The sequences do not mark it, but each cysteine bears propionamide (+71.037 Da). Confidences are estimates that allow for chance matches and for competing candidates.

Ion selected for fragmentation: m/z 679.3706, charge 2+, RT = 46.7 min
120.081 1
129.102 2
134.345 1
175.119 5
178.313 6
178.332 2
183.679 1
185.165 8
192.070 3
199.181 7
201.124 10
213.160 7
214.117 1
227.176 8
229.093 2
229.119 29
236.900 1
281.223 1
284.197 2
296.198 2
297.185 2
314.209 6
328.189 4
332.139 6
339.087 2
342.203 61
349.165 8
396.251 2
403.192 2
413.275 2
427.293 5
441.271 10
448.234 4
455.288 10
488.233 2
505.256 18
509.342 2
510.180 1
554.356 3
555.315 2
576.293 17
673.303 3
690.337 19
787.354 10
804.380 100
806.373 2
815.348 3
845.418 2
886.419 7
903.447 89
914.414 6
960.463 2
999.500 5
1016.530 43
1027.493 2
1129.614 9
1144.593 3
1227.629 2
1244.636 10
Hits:
- IDILVNNAGVCR (near certain, 99%)
Modifications: only the fixed ones | Chemical formula: C57H100N18O18S | Explained intensity: 89% | Bonds covered: 11 of 11 | Neutral mass: 1356.727 Da | Residues whose order the peaks leave open: none
Identified fragments: 175.119 y(1), 349.165 y(2), 448.234 y(3), 505.256 y(4), 576.293 y(5), 690.337 y(6), 804.380 y(7), 903.447 y(8), 1016.530 y(9), 1129.614 y(10), 1244.636 y(11), 229.119 b(2), 342.203 b(3), 455.288 b(4), 554.356 b(5), 332.139 y(2)-NH3, 488.233 y(4)-NH3, 787.354 y(7)-NH3, 886.419 y(8)-NH3, 999.500 y(9)-NH3, 201.124 a(2), 314.209 a(3), 427.293 a(4), 185.165 int(LV-CO), 199.181 int(IL-CO), 213.160 int(LV), 214.117 int(VN), 227.176 int(IL), 229.093 int(NN), 441.271 int(DILV)

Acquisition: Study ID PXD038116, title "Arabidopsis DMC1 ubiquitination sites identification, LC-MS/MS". Recorded for this sample: organism: Arabidopsis thaliana; material: recombinant DMC1 protein purified from Escherichia coli; treatment: in vitro ubiquitination assay. The digesting enzyme was trypsin. Instrument of acquisition: Orbitrap Fusion Lumos.